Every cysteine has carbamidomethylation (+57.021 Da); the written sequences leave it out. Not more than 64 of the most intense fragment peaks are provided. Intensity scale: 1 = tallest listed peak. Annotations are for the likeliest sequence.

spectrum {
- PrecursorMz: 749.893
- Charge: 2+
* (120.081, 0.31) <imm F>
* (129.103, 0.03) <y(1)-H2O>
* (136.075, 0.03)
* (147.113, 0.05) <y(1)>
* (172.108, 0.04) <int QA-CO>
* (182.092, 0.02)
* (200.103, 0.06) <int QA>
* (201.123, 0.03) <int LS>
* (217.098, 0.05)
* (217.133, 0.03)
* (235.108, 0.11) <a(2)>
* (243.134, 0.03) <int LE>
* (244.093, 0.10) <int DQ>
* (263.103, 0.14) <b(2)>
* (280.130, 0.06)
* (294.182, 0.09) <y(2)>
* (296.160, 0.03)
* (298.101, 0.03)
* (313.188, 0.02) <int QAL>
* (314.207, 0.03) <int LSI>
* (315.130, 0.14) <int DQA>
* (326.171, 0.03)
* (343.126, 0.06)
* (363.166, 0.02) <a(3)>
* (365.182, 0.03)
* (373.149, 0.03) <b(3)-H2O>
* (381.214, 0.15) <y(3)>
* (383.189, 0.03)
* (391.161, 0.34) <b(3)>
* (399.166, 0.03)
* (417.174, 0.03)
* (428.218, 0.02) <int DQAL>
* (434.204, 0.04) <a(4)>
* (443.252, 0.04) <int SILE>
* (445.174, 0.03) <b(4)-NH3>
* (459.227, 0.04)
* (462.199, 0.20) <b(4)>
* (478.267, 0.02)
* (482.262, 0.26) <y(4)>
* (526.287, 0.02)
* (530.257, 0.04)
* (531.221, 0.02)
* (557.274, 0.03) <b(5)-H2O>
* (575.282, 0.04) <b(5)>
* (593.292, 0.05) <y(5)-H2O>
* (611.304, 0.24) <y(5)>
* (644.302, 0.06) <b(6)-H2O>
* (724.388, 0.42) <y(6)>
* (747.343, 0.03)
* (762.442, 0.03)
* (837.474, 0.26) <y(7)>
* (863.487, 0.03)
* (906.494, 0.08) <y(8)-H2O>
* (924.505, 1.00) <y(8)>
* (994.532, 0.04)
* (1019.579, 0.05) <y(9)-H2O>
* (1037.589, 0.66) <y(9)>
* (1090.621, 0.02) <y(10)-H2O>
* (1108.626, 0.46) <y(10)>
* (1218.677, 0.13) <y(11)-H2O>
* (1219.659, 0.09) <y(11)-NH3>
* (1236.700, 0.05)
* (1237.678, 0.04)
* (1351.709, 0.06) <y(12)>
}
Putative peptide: FDQALSILETSFK
Estimated probability: 0.99
Modified residues: none; Matched intensity: 88%; Bond coverage: 12 of 12; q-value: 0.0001; From protein: Sorting nexin-20 (LOC113493324, A0A7E5VFI4); Organism: Trichoplusia ni; Stretches of unproven order: none

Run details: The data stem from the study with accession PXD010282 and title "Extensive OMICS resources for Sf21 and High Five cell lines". Species listed for the study: Spodoptera frugiperda and Trichoplusia ni. Recorded for this sample: strain: High Five; material: cells; extract: tryptic peptides, high pH reversed-phase prefractionated; method: MaxQuant Andromeda peak list, HCD FTMS. Protease for the digest: trypsin. The software merged each recognised isotope cluster into one peak at charge 1.